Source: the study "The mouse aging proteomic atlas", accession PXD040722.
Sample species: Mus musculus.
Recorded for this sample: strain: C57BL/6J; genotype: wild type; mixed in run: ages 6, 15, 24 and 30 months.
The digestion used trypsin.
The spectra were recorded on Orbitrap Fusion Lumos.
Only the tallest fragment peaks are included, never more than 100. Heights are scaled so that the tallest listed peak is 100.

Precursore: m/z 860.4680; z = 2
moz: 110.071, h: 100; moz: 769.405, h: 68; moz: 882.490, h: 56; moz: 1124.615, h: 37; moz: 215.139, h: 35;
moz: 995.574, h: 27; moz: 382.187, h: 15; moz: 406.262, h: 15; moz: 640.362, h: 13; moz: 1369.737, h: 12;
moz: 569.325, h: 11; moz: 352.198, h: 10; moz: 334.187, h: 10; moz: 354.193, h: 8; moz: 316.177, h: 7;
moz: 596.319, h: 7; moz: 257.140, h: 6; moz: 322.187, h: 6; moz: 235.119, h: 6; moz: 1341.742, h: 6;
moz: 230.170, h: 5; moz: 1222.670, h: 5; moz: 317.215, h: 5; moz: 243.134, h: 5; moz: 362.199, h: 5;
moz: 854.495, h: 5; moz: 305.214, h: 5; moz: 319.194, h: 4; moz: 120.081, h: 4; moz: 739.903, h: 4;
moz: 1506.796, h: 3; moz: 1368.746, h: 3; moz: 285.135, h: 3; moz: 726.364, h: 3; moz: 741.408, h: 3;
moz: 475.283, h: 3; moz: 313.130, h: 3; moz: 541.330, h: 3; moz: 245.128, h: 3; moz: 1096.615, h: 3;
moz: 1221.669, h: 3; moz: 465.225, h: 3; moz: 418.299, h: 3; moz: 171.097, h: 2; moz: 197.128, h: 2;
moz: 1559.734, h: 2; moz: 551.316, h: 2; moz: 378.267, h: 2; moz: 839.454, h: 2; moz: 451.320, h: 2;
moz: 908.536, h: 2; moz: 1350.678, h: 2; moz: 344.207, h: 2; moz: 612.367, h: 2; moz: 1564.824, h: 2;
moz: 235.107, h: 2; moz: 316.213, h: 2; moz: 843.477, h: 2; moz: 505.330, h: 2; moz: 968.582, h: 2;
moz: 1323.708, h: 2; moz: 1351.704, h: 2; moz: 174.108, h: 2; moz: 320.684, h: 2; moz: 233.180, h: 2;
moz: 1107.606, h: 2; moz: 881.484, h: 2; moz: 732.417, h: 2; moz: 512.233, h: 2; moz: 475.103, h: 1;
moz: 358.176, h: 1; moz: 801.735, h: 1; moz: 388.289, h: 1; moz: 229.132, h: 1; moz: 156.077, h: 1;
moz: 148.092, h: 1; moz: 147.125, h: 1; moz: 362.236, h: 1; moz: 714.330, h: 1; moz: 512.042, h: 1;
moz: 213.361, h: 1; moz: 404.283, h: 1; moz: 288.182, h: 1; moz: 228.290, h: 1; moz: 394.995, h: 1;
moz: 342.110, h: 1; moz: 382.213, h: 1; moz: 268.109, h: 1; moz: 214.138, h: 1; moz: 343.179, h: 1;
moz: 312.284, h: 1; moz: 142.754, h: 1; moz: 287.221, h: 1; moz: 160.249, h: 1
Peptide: (tmtpro)-TYAEILEPFHPV, 99%
Precursor mass error: +0.6 ppm; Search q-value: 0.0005; From protein: NADH dehydrogenase [ubiquinone] 1 subunit C2 (Ndufc2, Q9CQ54); Position in protein: 108-119; Observed mass: 1718.921 Da; Order taken from the database: P11-V12
Annotation:
- H immonium, 110.071
- F immonium, 120.081
- y2-18, 197.128
- y2, 215.139
- internal YA, 235.107
- internal HP, 235.119
- internal EI, 243.134
- internal PF, 245.128
- internal FH-28, 257.140
- internal FH, 285.135
- whole tag, 305.214
- y3-18, 334.187
- y3, 352.198
- a1, 378.267
- internal PFH, 382.187
- b1, 406.262
- a2, 541.330
- b2-18, 551.316
- b2, 569.325
- y5, 596.319
- a3, 612.367
- b3, 640.362
- a4, 741.408
- b4, 769.405
- a5, 854.495
- b5, 882.490
- b6, 995.574
- a7, 1096.615
- b7, 1124.615
- b8, 1221.669
- b9, 1368.746